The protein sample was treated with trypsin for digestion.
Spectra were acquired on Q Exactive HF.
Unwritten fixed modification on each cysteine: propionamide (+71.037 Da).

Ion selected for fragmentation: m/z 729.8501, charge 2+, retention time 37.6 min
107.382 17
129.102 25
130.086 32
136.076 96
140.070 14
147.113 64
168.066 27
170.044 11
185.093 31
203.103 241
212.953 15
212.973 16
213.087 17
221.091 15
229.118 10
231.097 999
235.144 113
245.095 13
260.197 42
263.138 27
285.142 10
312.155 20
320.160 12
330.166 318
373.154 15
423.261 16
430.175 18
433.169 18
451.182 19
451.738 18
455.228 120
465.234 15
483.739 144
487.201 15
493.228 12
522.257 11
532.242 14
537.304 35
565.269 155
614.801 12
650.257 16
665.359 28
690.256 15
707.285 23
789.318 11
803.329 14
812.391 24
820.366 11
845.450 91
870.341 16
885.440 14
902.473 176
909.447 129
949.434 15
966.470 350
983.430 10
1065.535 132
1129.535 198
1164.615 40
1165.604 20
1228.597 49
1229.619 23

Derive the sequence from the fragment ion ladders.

Precursor at m/z 729.8501 and 2+, hence neutral mass 1457.686 Da.

Beginning at water plus a proton (19.018), read the y ions from the C-terminus:
y1 147.113: +128.095 = K
y2 260.197: +113.084 = L/I
y3 423.261: +163.064 = Y
y4 537.304: +114.043 = N
y5 665.359: +128.055 = Q
y6 812.391: +147.032 = M(+15.99)
y7 909.447: +97.056 = P
y8 966.470: +57.023 = G
y9 1129.535: +163.065 = Y
y10 1228.597: +99.062 = V
Intact peptide (MH+) less the final y ion: 230.10 = tentatively E + T, or M + V, order unknown

b ladder from the N-terminus, baseline proton = 1.007:
b2 231.097: +230.090 = tentatively E + T, or M + V, order unknown
b3 330.166: +99.069 = V
b4 493.228: +163.062 = Y

Together the steps give <230.090>VYGPM(ox)QNYLK, with each open stretch written as its mass. L stands for leucine or isoleucine, which have the same mass.

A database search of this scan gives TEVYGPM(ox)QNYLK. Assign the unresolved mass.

230.090 = TE (calculated 230.090)
The whole peptide comes to 1457.686 Da, against 1457.686 measured.

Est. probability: 0.99
Peaks accounted for: b2 (231.10) | y8 (966.47) | b3 (330.17) | a2 (203.10) | y9 (1129.54) | y8-CH4SO (902.47) | y9++ (565.27) | y8++ (483.74) | y9-CH4SO (1065.54) | y7 (909.45) | y7++ (455.23) | internal VY-CO (235.14) | imm Y (136.08) | y7-CH4SO (845.45) | y1 (147.11) | y10 (1228.60) | y2 (260.20) | y4 (537.30) | y1-NH3 (130.09) | y5 (665.36) | internal VY (263.14) | y1-H2O (129.10) | y6 (812.39) | b3-H2O (312.16) | internal GPM(ox)Q (430.18) | y8-CH4SO++ (451.74) | b2-H2O (213.09) | y3 (423.26) | internal PM(ox)QNY (650.26) | internal PM(ox)Q (373.15) | y8-NH3 (949.43) | a4 (465.23) | internal YG (221.09) | b5-H2O (532.24) | internal PM(ox) (245.10) | y10++ (614.80) | b4 (493.23) | internal VYG (320.16) | internal EV (229.12)